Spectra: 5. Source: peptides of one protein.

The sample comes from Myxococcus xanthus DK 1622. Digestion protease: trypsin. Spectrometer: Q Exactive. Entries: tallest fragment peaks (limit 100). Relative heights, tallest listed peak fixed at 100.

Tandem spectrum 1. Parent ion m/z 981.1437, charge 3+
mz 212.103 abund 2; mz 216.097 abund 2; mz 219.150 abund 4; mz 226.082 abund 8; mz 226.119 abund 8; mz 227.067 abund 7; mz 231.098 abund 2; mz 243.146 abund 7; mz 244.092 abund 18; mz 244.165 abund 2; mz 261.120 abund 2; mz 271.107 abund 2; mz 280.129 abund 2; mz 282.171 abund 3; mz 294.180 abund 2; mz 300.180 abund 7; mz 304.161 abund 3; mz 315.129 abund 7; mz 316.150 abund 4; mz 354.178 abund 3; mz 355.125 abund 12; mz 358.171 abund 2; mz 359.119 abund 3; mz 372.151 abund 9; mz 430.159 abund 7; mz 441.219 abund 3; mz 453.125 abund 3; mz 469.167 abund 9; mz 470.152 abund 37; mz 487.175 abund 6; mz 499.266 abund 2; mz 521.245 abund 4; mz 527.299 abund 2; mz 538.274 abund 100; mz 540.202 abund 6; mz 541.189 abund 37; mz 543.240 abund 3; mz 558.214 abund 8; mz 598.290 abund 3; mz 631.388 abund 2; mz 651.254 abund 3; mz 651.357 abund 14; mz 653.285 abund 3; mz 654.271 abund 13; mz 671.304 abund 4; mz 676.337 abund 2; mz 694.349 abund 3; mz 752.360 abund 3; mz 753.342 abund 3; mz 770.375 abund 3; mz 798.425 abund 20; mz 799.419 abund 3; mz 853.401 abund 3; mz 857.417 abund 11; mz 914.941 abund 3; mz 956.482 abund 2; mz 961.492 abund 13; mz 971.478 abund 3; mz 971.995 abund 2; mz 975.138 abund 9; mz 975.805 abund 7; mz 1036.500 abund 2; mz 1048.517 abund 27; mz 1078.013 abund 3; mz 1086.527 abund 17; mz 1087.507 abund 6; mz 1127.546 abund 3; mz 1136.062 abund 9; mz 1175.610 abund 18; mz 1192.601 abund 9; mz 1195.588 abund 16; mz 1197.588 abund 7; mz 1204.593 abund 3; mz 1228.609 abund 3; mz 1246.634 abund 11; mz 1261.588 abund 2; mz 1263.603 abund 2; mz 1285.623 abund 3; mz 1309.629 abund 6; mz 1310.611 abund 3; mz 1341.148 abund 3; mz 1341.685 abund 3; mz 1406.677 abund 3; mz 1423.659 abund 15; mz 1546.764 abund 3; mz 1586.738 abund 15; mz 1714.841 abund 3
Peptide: QDQDALVTELNKYNNFSYFIPHER (very strong, 99%)
Peak labels: 216.097 a2 | 226.082 b2-18 | 227.067 b2-17 | 231.098 int TE | 243.146 int NK | 244.092 b2 | 304.161 y2 | 315.129 int QDA | 355.125 b3-17 | 359.119 int DQD | 372.151 b3 | 430.159 int DQDA | 441.219 y3 | 469.167 b4-18 | 470.152 b4-17 | 487.175 b4 | 521.245 y4-17 | 538.274 y4 | 540.202 b5-18 | 541.189 b5-17 | 558.214 b5 | 651.357 y5 | 653.285 b6-18 | 654.271 b6-17 | 671.304 b6 | 752.360 b7-18 | 753.342 b7-17 | 770.375 b7 | 798.425 y6 | 853.401 b8-18 | 914.941 y14^2 | 961.492 y7 | 971.478 y15^2 | 975.138 p-18^3 | 1048.517 y8 | 1078.013 y17-17^2 | 1086.527 y17^2 | 1127.546 y18-17^2 | 1136.062 y18^2 | 1192.601 y19^2 | 1195.588 y9 | 1285.623 y21^2 | 1309.629 y10 | 1310.611 b22-18^2 | 1341.148 y22-17^2 | 1423.659 y11 | 1586.738 y12 | 1714.841 y13

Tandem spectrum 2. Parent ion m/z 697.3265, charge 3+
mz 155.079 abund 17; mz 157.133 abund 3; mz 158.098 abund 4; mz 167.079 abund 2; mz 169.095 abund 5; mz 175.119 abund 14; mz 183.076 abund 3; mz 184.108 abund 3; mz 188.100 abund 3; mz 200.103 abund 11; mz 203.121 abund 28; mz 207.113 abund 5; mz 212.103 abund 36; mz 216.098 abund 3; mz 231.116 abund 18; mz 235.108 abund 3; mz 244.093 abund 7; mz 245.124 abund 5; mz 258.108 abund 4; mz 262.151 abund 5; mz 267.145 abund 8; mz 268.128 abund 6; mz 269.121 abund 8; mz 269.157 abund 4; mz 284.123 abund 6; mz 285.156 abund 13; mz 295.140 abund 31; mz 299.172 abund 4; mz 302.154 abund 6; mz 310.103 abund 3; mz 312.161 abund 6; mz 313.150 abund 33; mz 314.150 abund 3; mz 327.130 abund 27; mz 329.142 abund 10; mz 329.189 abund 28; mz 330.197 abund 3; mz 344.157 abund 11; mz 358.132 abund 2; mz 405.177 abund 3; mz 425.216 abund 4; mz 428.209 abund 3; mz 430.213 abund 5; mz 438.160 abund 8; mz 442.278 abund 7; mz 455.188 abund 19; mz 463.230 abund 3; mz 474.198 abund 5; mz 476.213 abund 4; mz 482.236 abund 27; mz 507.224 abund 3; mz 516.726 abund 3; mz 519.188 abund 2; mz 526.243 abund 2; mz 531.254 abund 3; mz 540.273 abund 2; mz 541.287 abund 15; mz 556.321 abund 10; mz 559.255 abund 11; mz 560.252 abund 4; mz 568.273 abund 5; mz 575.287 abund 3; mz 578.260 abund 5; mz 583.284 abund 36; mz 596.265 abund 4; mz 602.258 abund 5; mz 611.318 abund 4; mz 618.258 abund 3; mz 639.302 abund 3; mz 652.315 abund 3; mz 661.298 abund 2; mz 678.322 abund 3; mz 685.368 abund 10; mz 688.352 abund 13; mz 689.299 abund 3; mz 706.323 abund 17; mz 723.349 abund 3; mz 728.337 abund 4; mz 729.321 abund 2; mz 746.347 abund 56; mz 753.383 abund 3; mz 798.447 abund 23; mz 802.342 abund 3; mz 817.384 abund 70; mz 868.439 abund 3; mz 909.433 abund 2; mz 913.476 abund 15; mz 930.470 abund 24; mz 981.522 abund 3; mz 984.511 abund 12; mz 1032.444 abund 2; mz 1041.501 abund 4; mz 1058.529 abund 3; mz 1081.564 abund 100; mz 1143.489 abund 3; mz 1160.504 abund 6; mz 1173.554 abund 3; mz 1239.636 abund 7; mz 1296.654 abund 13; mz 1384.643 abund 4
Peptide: MVAQEFPNDQLAYTGYSR (very strong, 99%)
Peak labels: 175.119 y1 | 203.121 a2 | 231.116 b2 | 245.124 y2-17 | 262.151 y2 | 299.172 int VAQ | 302.154 b3 | 327.130 int PND | 405.177 int QEF | 425.216 y3 | 430.213 b4 | 455.188 int PNDQ | 474.198 int FPND | 476.213 int AQEF | 482.236 y4 | 559.255 b5 | 568.273 int PNDQL | 583.284 y5 | 689.299 b6-17 | 706.323 b6 | 728.337 y6-18 | 729.321 y6-17 | 746.347 y6 | 817.384 y7 | 930.470 y8 | 1032.444 b9 | 1041.501 y9-17 | 1058.529 y9 | 1143.489 b10-17 | 1160.504 b10 | 1173.554 y10 | 1384.643 y12

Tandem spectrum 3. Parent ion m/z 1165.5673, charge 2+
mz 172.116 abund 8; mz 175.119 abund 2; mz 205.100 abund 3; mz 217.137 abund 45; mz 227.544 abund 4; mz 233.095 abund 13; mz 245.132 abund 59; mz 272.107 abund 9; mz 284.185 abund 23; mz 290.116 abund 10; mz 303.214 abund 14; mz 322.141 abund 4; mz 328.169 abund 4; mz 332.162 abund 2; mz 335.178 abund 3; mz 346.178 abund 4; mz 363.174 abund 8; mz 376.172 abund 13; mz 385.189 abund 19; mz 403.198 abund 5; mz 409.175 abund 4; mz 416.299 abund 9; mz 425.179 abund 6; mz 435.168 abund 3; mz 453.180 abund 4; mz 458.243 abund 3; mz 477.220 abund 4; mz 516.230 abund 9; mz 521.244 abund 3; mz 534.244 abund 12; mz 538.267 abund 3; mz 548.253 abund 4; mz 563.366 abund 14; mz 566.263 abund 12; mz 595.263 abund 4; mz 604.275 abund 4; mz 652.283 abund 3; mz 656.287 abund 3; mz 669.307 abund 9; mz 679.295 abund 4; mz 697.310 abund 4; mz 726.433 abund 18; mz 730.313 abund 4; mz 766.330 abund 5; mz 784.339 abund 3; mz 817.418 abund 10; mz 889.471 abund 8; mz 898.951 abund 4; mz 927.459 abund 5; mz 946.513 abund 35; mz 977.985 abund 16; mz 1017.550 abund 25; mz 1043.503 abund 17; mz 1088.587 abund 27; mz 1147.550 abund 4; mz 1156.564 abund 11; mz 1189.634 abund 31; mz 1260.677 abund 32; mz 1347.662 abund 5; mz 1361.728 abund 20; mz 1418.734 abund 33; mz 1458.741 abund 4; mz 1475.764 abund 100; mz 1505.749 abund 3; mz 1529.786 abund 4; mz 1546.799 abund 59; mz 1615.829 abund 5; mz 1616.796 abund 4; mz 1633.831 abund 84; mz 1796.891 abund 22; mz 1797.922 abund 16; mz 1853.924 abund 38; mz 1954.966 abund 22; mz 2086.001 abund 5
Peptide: MLMTGYSAGGTATAAGYYFLRK (very strong, 99%)
Peak labels: 205.100 int MT-28 | 217.137 a2 | 233.095 int MT | 245.132 b2 | 272.107 int MTG-18 | 290.116 int MTG | 303.214 y2 | 322.141 int TGY | 328.169 int LMT-18 | 346.178 int LMT | 376.172 b3 | 403.198 int LMTG | 416.299 y3 | 453.180 int MTGY | 477.220 b4 | 516.230 b5-18 | 534.244 b5 | 563.366 y4 | 669.307 a6 | 679.295 b6-18 | 697.310 b6 | 726.433 y5 | 766.330 b7-18 | 784.339 b7 | 817.418 y16^2 | 898.951 y17^2 | 927.459 y18^2 | 946.513 y7 | 977.985 y19^2 | 1017.550 y8 | 1043.503 y20^2 | 1088.587 y9 | 1156.564 p-18^2 | 1189.634 y10 | 1260.677 y11 | 1361.728 y12 | 1418.734 y13 | 1458.741 y14-17 | 1475.764 y14 | 1529.786 y15-17 | 1546.799 y15 | 1615.829 y16-18 | 1616.796 y16-17 | 1633.831 y16 | 1796.891 y17 | 1853.924 y18 | 1954.966 y19 | 2086.001 y20

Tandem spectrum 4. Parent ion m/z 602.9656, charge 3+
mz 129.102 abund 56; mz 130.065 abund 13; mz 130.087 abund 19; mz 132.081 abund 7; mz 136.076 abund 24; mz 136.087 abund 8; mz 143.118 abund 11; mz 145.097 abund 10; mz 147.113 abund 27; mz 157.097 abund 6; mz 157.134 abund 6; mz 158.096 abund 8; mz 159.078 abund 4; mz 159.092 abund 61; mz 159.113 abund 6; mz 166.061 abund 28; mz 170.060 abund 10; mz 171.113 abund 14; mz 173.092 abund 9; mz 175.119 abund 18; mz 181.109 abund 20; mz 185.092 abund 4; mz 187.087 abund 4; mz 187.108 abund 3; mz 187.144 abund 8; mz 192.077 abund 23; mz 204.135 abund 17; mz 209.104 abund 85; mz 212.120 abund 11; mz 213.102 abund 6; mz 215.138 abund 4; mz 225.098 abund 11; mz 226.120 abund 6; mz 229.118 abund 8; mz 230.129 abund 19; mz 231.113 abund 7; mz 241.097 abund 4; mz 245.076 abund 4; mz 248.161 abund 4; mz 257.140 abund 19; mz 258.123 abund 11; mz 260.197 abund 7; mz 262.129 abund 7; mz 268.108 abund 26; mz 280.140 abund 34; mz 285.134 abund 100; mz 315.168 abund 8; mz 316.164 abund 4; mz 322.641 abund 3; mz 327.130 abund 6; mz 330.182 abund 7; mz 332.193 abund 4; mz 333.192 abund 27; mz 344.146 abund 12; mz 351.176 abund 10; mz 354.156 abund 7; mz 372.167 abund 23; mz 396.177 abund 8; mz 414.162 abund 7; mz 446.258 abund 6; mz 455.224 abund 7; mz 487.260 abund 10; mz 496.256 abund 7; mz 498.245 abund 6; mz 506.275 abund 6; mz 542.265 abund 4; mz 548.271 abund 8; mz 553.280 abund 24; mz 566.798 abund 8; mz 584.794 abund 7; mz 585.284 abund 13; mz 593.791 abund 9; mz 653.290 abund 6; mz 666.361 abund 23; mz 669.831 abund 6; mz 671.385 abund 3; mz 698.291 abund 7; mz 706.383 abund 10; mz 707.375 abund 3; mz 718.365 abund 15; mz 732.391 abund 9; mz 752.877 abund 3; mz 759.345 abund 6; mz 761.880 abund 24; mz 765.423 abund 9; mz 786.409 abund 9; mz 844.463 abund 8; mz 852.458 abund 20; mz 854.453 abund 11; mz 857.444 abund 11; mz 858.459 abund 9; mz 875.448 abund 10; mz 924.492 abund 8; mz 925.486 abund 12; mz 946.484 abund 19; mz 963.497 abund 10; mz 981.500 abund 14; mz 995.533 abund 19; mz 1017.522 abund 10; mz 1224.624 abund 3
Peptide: FHSPNDKESVLGYWK (very strong, 99%)
Peak labels: 129.102 y1-18 | 130.087 y1-17 | 136.076 imm. Y | 147.113 y1 | 159.092 imm. W | 257.140 a2 | 285.134 b2 | 316.164 y2-17 | 327.130 int PND | 333.192 y2 | 354.156 b3-18 | 372.167 b3 | 414.162 int SPND | 455.224 int PNDK | 496.256 y3 | 553.280 y4 | 666.361 y5 | 698.291 b6 | 718.365 y12^2 | 752.877 y13-18^2 | 761.880 y13^2 | 765.423 y6 | 852.458 y7 | 963.497 y8-18 | 981.500 y8 | 1224.624 y10

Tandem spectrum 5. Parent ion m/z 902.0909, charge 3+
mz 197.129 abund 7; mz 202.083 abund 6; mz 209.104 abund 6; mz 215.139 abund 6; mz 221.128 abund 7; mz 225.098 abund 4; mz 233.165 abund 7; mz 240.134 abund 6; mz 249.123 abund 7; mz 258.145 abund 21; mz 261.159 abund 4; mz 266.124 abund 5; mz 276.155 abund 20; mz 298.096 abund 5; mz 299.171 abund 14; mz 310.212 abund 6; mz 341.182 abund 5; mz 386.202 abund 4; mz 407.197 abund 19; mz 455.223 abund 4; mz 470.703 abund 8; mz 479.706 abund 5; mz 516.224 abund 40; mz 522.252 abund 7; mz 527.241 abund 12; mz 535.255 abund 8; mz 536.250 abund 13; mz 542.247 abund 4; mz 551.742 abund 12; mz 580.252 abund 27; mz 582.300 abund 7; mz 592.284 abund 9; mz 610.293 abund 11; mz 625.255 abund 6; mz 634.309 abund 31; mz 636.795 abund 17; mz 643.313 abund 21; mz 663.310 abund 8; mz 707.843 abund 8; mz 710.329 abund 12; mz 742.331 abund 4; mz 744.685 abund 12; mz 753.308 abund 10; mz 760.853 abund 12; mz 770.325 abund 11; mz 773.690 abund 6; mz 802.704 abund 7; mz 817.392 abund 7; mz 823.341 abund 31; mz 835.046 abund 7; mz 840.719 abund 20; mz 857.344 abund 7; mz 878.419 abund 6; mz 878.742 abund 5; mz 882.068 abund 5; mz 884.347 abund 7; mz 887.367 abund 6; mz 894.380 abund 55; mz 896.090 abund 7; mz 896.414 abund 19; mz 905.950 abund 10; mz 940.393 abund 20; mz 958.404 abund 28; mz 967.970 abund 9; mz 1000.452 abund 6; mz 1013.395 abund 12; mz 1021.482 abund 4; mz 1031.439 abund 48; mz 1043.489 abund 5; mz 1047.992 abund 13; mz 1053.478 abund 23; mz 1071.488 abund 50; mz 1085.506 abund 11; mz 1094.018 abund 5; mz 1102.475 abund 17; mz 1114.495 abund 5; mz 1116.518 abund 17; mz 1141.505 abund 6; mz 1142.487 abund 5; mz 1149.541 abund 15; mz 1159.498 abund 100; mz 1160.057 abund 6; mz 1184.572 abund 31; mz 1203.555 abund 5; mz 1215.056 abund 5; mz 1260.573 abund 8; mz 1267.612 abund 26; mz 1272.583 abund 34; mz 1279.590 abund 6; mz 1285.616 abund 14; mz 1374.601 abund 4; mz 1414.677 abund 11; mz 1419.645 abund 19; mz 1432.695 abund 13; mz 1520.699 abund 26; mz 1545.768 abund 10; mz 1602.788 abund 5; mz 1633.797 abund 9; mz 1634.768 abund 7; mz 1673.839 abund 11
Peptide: AINSSHC(+57.02)STIITFIGAHAC(+57.02)QQMEK (very strong, 99%)
Peak labels: 197.129 int TI-18 | 202.083 int NS | 209.104 int AH | 215.139 int TI | 221.128 int TF-28 | 225.098 int SH | 233.165 int FI-28 | 249.123 int TF | 258.145 y2-18 | 261.159 int FI | 266.124 int GAH | 276.155 y2 | 298.096 int HC(+57.02) | 299.171 b3 | 386.202 b4 | 407.197 y3 | 455.223 b5-18 | 470.703 b9-18^2 | 479.706 b9^2 | 516.224 y8^2 | 527.241 b10-18^2 | 535.255 y4 | 536.250 b10^2 | 551.742 y9^2 | 580.252 y10^2 | 582.300 a6 | 592.284 b6-18 | 610.293 b6 | 634.309 b12-18^2 | 636.795 y11^2 | 643.313 b12^2 | 663.310 y5 | 707.843 b13-18^2 | 710.329 y12^2 | 742.331 a7 | 760.853 y13^2 | 770.325 b7 | 802.704 y21^3 | 817.392 y14^2 | 823.341 y6 | 840.719 y22^3 | 878.419 y23^3 | 894.380 y7 | 896.090 p-18^3 | 896.414 p-17^3 | 905.950 b17^2 | 940.393 b9-18 | 958.404 b9 | 967.970 y17^2 | 1021.482 b19^2 | 1031.439 y8 | 1043.489 a10 | 1047.992 y18^2 | 1053.478 b10-18 | 1071.488 b10 | 1085.506 b20^2 | 1102.475 y9 | 1116.518 y19^2 | 1149.541 b21^2 | 1159.498 y10 | 1184.572 b11 | 1203.555 y21^2 | 1215.056 b22^2 | 1260.573 y22^2 | 1267.612 b12-18 | 1272.583 y11 | 1279.590 b23^2 | 1285.616 b12 | 1414.677 b13-18 | 1419.645 y12 | 1432.695 b13 | 1520.699 y13 | 1545.768 b14 | 1602.788 b15 | 1673.839 b16

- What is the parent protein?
  Pectinacetylesterase (MXAN_5485, Q1D145).

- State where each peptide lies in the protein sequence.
  MLMTGYSAGGTATAAGYYFLRK (195-216), MVAQEFPNDQLAYTGYSR (277-294), FHSPNDKESVLGYWK (306-320), QDQDALVTELNKYNNFSYFIPHER (321-344), AINSSHCSTIITFIGAHACQQMEK (345-368).

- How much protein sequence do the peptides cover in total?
  103 of its 436 residues (24%).